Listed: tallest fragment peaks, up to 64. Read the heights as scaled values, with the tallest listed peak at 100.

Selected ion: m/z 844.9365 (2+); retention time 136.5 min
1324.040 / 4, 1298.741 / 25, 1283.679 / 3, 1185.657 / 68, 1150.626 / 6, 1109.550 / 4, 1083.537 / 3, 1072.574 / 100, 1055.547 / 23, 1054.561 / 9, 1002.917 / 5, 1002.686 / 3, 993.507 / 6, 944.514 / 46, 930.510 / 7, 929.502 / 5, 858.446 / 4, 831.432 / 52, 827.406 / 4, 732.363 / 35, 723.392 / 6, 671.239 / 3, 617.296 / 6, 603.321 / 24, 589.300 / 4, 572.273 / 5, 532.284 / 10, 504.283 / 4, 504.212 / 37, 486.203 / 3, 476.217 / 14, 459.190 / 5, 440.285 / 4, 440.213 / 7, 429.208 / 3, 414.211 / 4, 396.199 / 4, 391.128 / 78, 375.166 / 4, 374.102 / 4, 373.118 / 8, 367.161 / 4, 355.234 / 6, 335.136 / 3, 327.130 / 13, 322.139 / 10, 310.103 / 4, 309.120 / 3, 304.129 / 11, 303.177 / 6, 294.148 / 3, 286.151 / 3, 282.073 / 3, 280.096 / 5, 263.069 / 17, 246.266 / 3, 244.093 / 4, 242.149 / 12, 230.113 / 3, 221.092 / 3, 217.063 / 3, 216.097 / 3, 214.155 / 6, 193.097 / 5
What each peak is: 303.177 -> y(2) +QR; 532.284 -> y(4) +TQ; 603.321 -> y(5) +A; 732.363 -> y(6) +E; 831.432 -> y(7) +V; 944.514 -> y(8) +L; 1072.574 -> y(9) +Q; 1185.657 -> y(10) +I; 1298.741 -> y(11) +L; 263.069 -> b(2) +M(ox)D; 391.128 -> b(3) +Q; 504.212 -> b(4) +L; 617.296 -> b(5) +I; 858.446 -> b(7) +QL; 286.151 -> y(2)-NH3; 414.211 -> y(3)-NH3; 1054.561 -> y(9)-H2O; 1055.547 -> y(9)-NH3; 327.130 -> b(3)-CH4SO; 373.118 -> b(3)-H2O; 374.102 -> b(3)-NH3; 440.213 -> b(4)-CH4SO; 486.203 -> b(4)-H2O; 476.217 -> a(4); 589.300 -> a(5); 214.155 -> internal QL-CO; 216.097 -> internal DQ-CO; 230.113 -> internal TQ; 242.149 -> internal QL; 244.093 -> internal DQ; 355.234 -> internal QLI; 429.208 -> internal ATQQ
Proposed sequence: M(ox)DQLIQLVEATQQR
ID confidence: 0.99
Chemical formula: C70H121N21O25S; Monoisotopic mass: 1687.8563 Da; Explained intensity: 81%; Bonds covered: 10 of 13; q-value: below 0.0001; Observed mass: 1687.858 Da; Stretches of unproven order: M1-D2, T11-Q12, Q13-R14

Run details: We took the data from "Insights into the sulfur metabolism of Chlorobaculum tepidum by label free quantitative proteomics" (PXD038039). The sample under study is from Chlorobaculum tepidum TLS. Sample details: material: whole cell lysate; time: 40 hours post incubation. Digest: trypsin. Fragmentation method: HCD.